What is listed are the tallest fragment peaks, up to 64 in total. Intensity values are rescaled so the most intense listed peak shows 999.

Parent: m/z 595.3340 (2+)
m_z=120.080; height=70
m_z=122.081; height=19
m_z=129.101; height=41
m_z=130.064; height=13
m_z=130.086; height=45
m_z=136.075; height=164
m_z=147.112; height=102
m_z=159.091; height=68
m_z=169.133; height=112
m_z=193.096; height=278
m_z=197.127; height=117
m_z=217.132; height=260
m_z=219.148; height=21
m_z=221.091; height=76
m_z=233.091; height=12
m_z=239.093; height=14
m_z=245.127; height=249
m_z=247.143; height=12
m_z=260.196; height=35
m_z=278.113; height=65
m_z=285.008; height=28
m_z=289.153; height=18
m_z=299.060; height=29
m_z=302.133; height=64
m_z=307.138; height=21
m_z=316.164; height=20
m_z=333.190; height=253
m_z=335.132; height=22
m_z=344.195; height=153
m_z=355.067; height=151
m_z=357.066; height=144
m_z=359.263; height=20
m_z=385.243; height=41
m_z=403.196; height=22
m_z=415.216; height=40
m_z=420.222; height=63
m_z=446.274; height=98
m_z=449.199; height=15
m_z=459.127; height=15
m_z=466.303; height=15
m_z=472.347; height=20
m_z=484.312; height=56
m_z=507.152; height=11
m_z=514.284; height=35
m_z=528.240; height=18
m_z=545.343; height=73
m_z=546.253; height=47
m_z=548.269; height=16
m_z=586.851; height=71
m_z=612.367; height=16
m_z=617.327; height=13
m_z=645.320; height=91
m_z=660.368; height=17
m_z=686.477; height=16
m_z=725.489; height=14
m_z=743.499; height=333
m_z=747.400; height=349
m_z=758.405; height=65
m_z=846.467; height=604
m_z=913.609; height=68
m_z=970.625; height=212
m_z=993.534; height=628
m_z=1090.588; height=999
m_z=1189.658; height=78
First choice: VPFVSDVIWK
Assignment confidence: near certain, 99%
Modifications: none
Error: -0.7 ppm
Matched intensity: 68%
Backbone bonds with an ion: 9 of 9
Peaks accounted for: [(120.080, "imm(F)"), (129.101, "y1-H2O"), (130.086, "y1-NH3"), (147.112, "y1"), (159.091, "imm(W)"), (169.133, "a2"), (197.127, "b2"), (217.132, "int. PF-CO"), (219.148, "int. FV-CO"), (245.127, "int. PF"), (247.143, "int. FV"), (302.133, "int. VSD"), (316.164, "y2-NH3"), (333.190, "y2"), (344.195, "b3"), (415.216, "int. SDVI"), (446.274, "y3"), (449.199, "int. FVSD"), (545.343, "y4"), (546.253, "int. PFVSD"), (617.327, "a6"), (645.320, "b6"), (660.368, "y5"), (747.400, "y6"), (846.467, "y7"), (993.534, "y8"), (1090.588, "y9"), (1189.658, "precursor")]

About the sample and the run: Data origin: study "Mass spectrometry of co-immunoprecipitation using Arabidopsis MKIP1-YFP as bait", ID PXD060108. Biological source: Arabidopsis thaliana. The sample: strain: Col-0; extract: anti-YFP co-immunoprecipitate. The protease here was trypsin. The experiment used Q Exactive as its mass spectrometer. Fragment m/z values are singly charged equivalents where a charge could be assigned, and as recorded otherwise.